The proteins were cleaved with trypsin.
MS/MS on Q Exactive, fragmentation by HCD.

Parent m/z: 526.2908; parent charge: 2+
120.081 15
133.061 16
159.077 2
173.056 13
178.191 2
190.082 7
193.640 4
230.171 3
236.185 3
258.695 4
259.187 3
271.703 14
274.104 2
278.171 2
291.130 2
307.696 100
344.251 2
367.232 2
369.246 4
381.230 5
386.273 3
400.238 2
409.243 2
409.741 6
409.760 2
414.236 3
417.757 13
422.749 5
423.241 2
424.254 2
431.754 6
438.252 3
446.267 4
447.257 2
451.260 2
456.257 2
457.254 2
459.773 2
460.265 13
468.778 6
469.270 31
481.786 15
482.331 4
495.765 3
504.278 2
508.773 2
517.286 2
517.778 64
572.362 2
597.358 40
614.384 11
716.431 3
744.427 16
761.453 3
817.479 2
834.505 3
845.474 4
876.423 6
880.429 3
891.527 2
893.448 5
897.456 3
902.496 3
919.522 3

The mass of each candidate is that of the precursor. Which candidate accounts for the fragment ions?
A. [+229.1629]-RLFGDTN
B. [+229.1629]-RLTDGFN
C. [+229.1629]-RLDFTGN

Pick C, [+229.1629]-RLDFTGN. Compare the matched b and y ions: 5 for A, 4 for B and 10 for C.

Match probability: 95%
Matched peaks: 120.081 [imm F]; 133.061 [y1]; 159.077 [TG internal]; 173.056 [y2-NH3]; 190.082 [y2]; 230.171 [whole tag]; 274.104 [y3-NH3]; 291.130 [y3]; 381.230 [b4(2+)]; 386.273 [b1]; 422.749 [b5-H2O(2+)]; 423.241 [b5-NH3(2+)]; 431.754 [b5(2+)]; 451.260 [b6-H2O(2+)]; 460.265 [b6(2+)]; 482.331 [b2-NH3]; 517.286 [p-H2O(2+)]; 517.778 [p-NH3(2+)]; 597.358 [b3-NH3]; 614.384 [b3]; 744.427 [b4-NH3]; 761.453 [b4]; 845.474 [b5-NH3]; 891.527 [a6]; 902.496 [b6-NH3]; 919.522 [b6]